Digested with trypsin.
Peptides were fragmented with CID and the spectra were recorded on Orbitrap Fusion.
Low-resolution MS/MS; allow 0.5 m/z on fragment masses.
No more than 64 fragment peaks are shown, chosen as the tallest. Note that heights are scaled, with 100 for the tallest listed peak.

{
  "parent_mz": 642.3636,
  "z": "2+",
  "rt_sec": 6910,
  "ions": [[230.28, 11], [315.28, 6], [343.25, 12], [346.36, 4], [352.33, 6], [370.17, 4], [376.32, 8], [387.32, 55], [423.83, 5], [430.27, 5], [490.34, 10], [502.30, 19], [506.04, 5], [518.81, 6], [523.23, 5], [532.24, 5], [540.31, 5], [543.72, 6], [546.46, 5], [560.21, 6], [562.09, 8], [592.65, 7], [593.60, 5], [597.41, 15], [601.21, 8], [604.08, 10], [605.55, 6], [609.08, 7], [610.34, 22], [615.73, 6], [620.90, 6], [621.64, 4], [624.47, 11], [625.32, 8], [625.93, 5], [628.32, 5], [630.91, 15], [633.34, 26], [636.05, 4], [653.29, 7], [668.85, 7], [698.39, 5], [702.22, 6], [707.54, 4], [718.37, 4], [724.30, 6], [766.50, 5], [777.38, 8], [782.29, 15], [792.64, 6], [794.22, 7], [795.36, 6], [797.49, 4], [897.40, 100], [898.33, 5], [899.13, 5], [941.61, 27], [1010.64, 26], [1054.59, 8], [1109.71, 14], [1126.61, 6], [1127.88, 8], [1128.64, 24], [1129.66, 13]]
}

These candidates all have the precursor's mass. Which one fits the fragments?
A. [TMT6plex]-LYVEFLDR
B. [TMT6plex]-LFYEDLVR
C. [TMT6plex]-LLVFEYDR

Final answer: B, [TMT6plex]-LFYEDLVR. Matching the b and y ions to the spectrum gives 5 for A, 12 for B and 4 for C.

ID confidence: high
Interpreted peaks:
315.28 → a1
343.25 → b1
370.17 → y3-NH3
387.32 → y3
490.34 → b2
502.30 → y4
633.34 → precursor-H2O++
653.29 → b3
777.38 → y6-NH3
782.29 → b4
897.40 → b5
898.33 → b5 13C
941.61 → y7
1010.64 → b6
1109.71 → b7